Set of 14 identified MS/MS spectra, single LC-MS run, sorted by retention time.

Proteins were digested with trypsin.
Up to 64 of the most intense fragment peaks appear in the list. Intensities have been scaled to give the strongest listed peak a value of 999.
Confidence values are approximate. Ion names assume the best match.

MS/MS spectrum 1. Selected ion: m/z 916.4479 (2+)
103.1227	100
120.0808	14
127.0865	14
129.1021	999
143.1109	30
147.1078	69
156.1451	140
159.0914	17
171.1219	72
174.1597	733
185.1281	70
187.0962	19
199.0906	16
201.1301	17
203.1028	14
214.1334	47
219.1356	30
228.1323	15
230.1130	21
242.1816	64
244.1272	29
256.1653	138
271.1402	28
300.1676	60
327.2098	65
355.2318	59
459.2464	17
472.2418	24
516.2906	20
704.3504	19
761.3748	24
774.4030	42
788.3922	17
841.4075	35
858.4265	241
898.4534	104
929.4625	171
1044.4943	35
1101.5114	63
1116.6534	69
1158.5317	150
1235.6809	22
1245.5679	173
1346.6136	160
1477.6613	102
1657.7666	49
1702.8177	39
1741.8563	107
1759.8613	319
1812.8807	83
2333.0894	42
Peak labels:
704.35,y6
761.37,y7
858.43,y8
929.46,y9
1044.49,y10
1101.51,y11
1158.53,y12
1245.57,y13
1346.61,y14
1477.66,y15
185.13,b2
256.17,b3
355.23,b4
788.39,b9
1657.77,b18
Proposed sequence: AIAVMTSGGDAPGMNANVR (prob. 0.90)
Precursor mass error: +5.2 ppm | Precursor neutral mass: 1830.881 Da

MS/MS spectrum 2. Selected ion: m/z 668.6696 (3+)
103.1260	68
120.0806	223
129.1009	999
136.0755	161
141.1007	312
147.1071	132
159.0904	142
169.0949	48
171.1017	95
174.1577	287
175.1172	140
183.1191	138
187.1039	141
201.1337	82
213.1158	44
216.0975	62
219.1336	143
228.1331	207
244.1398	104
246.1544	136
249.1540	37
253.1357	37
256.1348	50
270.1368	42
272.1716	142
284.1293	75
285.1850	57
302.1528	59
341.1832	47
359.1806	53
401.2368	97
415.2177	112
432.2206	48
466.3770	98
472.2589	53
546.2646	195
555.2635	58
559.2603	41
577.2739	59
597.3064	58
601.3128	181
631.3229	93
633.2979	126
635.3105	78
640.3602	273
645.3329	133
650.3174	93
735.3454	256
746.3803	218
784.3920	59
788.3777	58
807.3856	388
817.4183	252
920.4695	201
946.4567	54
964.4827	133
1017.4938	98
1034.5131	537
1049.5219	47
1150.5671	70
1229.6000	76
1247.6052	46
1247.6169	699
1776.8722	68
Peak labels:
175.12,y1
246.15,y2
432.22,y4
546.26,y5
645.33,y6
746.38,y7
817.42,y8
964.48,y9
1150.57,y10
1247.62,y11
1776.87,y16
228.13,b2
1229.60,y11-H2O
120.08,imm. F
159.09,imm. W
Proposed sequence: LNADSQKPWFATVNGEAR (prob. 0.99)
Precursor mass error: +0.4 ppm | Precursor neutral mass: 2002.987 Da

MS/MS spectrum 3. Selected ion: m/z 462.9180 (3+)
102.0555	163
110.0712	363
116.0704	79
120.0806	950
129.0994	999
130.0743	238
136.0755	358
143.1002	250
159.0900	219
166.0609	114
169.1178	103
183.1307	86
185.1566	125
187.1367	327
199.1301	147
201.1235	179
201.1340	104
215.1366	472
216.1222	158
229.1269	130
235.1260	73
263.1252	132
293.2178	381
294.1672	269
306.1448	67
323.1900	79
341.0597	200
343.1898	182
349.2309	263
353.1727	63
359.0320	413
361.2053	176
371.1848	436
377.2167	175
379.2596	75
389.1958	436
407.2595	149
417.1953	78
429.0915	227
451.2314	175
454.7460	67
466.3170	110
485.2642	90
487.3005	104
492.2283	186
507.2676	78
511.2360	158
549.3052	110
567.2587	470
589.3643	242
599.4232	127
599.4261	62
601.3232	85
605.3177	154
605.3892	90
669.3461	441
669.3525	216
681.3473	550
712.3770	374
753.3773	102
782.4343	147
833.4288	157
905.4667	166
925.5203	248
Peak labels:
492.23,y4
605.32,y5
833.43,y7
294.17,b2
407.26,b3
669.35,b5
782.43,b6
379.26,a3
102.06,imm. E
110.07,imm. H
120.08,imm. F
Proposed sequence: RHIFDLIDTEK (prob. 0.99)
Precursor mass error: +1.3 ppm | Precursor neutral mass: 1385.732 Da

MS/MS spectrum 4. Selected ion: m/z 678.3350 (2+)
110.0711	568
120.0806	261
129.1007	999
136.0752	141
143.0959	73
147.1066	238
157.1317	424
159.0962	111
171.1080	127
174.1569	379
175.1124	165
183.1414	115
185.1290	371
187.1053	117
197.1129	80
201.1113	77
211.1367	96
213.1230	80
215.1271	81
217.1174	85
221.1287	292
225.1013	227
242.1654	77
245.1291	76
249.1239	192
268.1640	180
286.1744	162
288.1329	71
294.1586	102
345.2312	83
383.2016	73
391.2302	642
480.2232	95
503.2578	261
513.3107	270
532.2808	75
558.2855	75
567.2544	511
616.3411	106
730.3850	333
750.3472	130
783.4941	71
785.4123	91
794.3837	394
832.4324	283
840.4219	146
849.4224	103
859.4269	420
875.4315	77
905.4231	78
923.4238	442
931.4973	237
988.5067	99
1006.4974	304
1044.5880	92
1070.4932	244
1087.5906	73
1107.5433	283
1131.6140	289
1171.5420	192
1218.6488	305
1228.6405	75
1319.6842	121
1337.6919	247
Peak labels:
480.22,y4
567.25,y5
794.38,y7
923.42,y8
1070.49,y9
1171.54,y10
185.13,b2
286.17,b3
503.26,y5-CH4SO
616.34,y6-CH4SO
730.39,y7-CH4SO
1006.50,y9-CH4SO
1107.54,y10-CH4SO
268.16,b3-H2O
859.43,b8-NH3
157.13,a2
120.08,imm. F
Proposed sequence: ALTFENISTM[+15.9949]GR (prob. 0.99)
Precursor mass error: +0.3 ppm | Precursor neutral mass: 1354.655 Da

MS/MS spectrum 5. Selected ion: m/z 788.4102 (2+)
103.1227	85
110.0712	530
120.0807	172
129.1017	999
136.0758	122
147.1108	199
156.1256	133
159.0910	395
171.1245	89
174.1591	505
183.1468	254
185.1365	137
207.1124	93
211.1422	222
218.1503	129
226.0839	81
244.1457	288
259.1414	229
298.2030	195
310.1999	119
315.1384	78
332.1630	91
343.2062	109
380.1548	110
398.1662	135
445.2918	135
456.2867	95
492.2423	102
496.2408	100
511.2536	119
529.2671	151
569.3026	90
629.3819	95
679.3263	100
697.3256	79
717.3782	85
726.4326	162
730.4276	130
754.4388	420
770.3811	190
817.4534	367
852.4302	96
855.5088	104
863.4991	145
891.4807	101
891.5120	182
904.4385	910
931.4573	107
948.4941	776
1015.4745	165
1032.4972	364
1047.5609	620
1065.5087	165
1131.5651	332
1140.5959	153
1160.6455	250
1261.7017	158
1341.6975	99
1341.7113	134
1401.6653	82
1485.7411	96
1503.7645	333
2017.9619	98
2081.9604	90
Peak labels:
629.38,y6
730.43,y7
817.45,y8
948.49,y9
1047.56,y10
1160.65,y11
1261.70,y12
529.27,b5
931.46,y9-NH3
226.08,b2-H2O
398.17,b4-H2O
511.25,b5-H2O
Proposed sequence: ENATLVMSTGVIGQR (prob. 0.99)
Precursor mass error: -1.8 ppm | Precursor neutral mass: 1574.806 Da

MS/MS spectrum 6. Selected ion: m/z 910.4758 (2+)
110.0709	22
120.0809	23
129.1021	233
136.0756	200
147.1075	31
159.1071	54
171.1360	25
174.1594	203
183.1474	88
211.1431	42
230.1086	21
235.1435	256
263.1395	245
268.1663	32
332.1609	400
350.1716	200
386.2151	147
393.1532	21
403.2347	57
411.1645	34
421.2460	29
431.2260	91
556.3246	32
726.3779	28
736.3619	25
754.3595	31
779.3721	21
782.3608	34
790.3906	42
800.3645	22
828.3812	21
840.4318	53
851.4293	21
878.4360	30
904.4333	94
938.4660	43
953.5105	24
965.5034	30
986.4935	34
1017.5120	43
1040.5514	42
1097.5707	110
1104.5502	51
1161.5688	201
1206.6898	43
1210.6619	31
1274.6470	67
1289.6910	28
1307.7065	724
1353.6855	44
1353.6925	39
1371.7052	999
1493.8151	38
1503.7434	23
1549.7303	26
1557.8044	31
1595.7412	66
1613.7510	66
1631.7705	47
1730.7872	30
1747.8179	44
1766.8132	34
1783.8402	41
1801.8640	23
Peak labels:
386.22,y3
556.32,y5
790.39,y7
904.43,y8
1017.51,y9
1104.55,y10
1161.57,y11
1274.65,y12
1371.71,y13
1557.80,y15
263.14,b2
350.17,b3
840.43,y8-CH4SO
1040.55,y10-CH4SO
1097.57,y11-CH4SO
1210.66,y12-CH4SO
1307.71,y13-CH4SO
1353.69,y13-H2O
1493.82,y15-CH4SO
332.16,b3-H2O
431.23,b4-H2O
235.14,a2
183.15,int. PL-CO
211.14,int. PL
268.17,int. PLG
136.08,imm. Y
Proposed sequence: YVSVPLGSINSM[+15.9949]GLPNR (prob. 0.99)
Precursor mass error: +4.0 ppm | Precursor neutral mass: 1818.937 Da

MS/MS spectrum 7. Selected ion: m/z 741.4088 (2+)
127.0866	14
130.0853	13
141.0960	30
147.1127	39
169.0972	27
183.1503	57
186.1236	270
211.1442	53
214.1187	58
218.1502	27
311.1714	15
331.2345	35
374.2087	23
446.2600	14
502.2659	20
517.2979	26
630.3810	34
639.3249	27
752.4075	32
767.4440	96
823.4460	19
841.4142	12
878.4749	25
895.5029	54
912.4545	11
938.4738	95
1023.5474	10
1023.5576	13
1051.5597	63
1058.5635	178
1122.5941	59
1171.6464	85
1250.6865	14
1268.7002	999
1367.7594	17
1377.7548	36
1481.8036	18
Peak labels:
147.11,y1
218.15,y2
331.23,y3
446.26,y4
517.30,y5
630.38,y6
767.44,y7
895.50,y8
1058.56,y9
1171.65,y10
1268.70,y11
1367.76,y12
214.12,b2
311.17,b3
130.09,y1-NH3
878.47,y8-NH3
1250.69,y11-H2O
186.12,a2
1481.80,p
183.15,int. PL-CO
211.14,int. PL
374.21,int. PLY
502.27,int. PLYQ
639.32,int. PLYQH
752.41,int. PLYQHL
Proposed sequence: NVPLYQHLADLAK (prob. 0.99)
Precursor mass error: -0.5 ppm | Precursor neutral mass: 1480.803 Da

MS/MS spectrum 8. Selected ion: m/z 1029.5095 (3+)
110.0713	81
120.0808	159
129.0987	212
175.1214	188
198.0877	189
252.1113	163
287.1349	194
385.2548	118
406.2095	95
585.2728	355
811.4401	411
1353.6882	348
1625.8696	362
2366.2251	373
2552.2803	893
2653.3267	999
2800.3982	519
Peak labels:
175.12,y1
585.27,y5
811.44,y7
1353.69,y12
2366.23,y21
2552.28,y23
2653.33,y24
2800.40,y25
287.13,b4
198.09,b3-H2O
110.07,imm. H
120.08,imm. F
Proposed sequence: ASGAFTGENSVEQIKDVGAEWVILGHSER (prob. 0.90)
Precursor mass error: -1.2 ppm | Precursor neutral mass: 3085.507 Da

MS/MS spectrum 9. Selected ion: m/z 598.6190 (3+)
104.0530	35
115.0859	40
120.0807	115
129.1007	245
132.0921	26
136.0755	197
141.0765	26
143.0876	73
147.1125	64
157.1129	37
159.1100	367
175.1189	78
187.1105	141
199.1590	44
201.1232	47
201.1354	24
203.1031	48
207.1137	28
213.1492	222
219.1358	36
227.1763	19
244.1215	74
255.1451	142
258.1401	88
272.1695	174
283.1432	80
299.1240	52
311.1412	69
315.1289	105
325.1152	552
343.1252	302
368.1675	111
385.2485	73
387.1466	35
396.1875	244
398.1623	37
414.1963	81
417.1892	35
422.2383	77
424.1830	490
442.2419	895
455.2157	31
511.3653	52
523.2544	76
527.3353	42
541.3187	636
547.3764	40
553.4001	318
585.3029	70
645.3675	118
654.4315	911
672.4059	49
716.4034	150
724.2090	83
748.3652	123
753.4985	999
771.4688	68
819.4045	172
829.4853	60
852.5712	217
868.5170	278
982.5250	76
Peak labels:
147.11,y1
422.24,y3
585.30,y4
748.37,y5
819.40,y6
187.11,b2
258.14,b3
129.10,y1-H2O
159.11,a2
104.05,imm. M
120.08,imm. F
136.08,imm. Y
Proposed sequence: SVAAEDMGTIAYYFQK (prob. 0.90)
Precursor mass error: +0.5 ppm | Precursor neutral mass: 1792.835 Da

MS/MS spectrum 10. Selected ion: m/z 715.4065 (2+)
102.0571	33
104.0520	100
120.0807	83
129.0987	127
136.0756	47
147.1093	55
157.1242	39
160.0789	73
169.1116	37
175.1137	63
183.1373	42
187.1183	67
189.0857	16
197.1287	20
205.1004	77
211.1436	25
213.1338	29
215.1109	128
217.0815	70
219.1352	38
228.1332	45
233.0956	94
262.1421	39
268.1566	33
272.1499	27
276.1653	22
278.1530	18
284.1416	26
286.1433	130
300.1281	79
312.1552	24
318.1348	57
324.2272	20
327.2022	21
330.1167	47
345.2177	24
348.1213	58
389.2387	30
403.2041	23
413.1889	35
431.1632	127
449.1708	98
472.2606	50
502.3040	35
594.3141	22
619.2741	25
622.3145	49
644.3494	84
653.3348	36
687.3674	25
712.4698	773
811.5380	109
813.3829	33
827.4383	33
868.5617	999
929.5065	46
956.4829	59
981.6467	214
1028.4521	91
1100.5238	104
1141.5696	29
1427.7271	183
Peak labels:
276.17,y2
712.47,y6
811.54,y7
868.56,y8
981.65,y9
233.10,b2
348.12,b3
449.17,b4
619.27,b6
330.12,b3-H2O
431.16,b4-H2O
205.10,a2
189.09,int. TD-CO
197.13,int. VP
211.14,int. PI
217.08,int. TD
324.23,int. PIL
104.05,imm. M
Proposed sequence: MTDTIGVPILLTR (prob. 0.99)
Precursor mass error: -1.8 ppm | Precursor neutral mass: 1428.798 Da

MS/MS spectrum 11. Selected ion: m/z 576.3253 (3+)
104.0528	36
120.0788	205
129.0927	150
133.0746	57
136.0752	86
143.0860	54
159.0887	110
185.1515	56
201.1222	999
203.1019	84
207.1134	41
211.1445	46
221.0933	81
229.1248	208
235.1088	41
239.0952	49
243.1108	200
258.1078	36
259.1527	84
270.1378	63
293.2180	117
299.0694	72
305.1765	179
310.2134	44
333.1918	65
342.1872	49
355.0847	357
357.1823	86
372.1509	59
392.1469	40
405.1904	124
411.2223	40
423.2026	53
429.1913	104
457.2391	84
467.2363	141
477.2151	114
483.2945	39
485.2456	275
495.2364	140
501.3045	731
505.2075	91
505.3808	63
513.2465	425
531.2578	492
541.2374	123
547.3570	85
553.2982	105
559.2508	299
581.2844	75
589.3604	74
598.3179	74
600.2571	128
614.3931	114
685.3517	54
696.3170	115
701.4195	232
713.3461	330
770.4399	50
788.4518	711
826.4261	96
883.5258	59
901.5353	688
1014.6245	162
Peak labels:
305.18,y3
501.30,y5
614.39,y6
701.42,y7
788.45,y8
901.54,y9
1014.62,y10
357.18,b4
600.26,b6
713.35,b7
826.43,b8
483.29,y5-H2O
770.44,y8-H2O
883.53,y9-H2O
696.32,b7-NH3
201.12,a2
685.35,a7
211.14,int. LP
258.11,int. GAE
310.21,int. LPV
372.15,int. GAEN
Proposed sequence: DIGAENLIISSLPVGTK (prob. 0.99)
Precursor mass error: +1.6 ppm | Precursor neutral mass: 1725.954 Da

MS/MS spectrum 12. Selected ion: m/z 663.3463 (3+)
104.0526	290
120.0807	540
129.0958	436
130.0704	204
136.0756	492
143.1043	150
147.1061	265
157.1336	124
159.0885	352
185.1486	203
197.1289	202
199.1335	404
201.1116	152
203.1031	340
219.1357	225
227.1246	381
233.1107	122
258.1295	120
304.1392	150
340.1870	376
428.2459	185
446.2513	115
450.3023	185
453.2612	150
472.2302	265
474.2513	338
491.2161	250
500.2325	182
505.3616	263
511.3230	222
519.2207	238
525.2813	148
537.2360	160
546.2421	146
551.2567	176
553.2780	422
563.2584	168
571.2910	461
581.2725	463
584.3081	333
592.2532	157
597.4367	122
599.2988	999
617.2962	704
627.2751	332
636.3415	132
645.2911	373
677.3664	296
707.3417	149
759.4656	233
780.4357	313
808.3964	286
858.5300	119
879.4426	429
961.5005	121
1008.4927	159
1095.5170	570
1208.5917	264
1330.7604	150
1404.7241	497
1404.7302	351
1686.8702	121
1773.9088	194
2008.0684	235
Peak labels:
677.37,y5
808.40,y6
879.44,y7
1008.49,y8
1095.52,y9
1208.59,y10
1404.72,y12
584.31,b5
780.44,b7
474.25,y4-NH3
340.19,int. PEL
104.05,imm. M
Proposed sequence: MPELIPVLSEAMWDTKK (prob. 0.90)
Precursor mass error: +0.6 ppm | Precursor neutral mass: 1987.017 Da

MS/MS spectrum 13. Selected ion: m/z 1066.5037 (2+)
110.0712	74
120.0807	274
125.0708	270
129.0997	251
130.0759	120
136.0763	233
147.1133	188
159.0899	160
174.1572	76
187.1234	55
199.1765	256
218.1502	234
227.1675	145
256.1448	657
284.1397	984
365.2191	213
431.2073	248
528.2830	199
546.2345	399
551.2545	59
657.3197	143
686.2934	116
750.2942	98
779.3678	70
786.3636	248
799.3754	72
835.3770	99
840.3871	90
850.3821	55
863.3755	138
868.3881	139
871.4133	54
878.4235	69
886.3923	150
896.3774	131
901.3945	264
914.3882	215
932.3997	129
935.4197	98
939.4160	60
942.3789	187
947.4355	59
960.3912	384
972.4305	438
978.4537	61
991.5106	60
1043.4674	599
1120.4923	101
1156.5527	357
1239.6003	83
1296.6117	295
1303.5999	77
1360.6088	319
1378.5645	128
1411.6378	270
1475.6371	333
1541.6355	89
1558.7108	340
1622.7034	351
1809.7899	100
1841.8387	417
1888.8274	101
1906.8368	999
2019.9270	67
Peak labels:
147.11,y1
218.15,y2
365.22,y3
528.28,y4
657.32,y5
786.36,y6
901.39,y7
972.43,y8
1043.47,y9
1156.55,y10
1303.60,y11
1360.61,y12
1475.64,y13
1622.70,y14
1296.61,y12-CH4SO
1411.64,y13-CH4SO
1558.71,y14-CH4SO
896.38,y15-NH3 2+
1841.84,y16-CH4SO
1888.83,y16-NH3
431.21,int. PWF
546.23,int. PWFD
750.29,int. PWFDGM[+15.9949]
120.08,imm. F
136.08,imm. Y
159.09,imm. W
Proposed sequence: LLPWFDGM[+15.9949]LAADEEYFAK (prob. 0.99)
Precursor mass error: -2.1 ppm | Precursor neutral mass: 2130.993 Da

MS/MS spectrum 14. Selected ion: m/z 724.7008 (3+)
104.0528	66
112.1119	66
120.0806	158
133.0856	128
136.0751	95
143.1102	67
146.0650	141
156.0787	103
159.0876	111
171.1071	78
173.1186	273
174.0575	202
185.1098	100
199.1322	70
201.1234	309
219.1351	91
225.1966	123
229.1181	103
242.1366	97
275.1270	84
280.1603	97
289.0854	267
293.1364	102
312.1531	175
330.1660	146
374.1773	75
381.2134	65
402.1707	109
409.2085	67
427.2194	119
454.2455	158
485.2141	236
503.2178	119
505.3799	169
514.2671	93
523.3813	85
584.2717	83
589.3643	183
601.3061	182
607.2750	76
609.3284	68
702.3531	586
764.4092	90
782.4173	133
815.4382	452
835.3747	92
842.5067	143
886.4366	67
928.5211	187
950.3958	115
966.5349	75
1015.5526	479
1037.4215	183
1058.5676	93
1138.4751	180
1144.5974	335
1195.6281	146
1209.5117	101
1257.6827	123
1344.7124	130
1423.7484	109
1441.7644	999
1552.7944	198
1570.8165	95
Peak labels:
601.31,y5
702.35,y6
815.44,y7
928.52,y8
1015.55,y9
1144.60,y10
1257.68,y11
1344.71,y12
1441.76,y13
1570.82,y14
174.06,b1
289.09,b2
402.17,b3
503.22,b4
1423.75,y13-H2O
1552.79,y14-H2O
584.27,b5-H2O
146.07,a1
374.18,a3
201.12,int. TV
229.12,int. DL
312.15,int. DLT-H2O
330.17,int. DLT
427.22,int. TVEP
104.05,imm. M
Proposed sequence: [+42.0106]-MDLTVEPSLESLITSTTHR (prob. 0.99)
Precursor mass error: +1.2 ppm | Precursor neutral mass: 2171.081 Da